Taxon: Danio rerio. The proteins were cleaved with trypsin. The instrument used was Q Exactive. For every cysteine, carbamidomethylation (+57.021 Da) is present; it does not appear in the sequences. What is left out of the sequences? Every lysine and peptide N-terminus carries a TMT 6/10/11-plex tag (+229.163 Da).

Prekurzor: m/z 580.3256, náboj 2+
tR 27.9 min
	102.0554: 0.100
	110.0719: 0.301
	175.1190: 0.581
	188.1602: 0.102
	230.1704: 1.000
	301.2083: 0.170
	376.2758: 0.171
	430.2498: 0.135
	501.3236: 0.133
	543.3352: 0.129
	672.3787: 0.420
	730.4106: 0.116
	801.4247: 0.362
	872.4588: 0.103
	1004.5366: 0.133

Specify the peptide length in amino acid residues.
8 residues.

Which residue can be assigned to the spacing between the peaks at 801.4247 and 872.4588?
The separation is 71.0341, consistent with alanine (A) at residue mass 71.0371.

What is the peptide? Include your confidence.
AELEEALR (secure, 99%)

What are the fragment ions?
[(102.0554, "immonium E"), (175.1190, "y(1)"), (230.1704, "tag ion"), (301.2083, "b(1)"), (430.2498, "b(2)"), (543.3352, "b(3)"), (672.3787, "b(4)"), (730.4106, "y(6)"), (801.4247, "b(5)"), (872.4588, "b(6)")]

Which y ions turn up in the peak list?
y1 and y6.

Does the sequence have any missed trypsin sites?
No missed sites.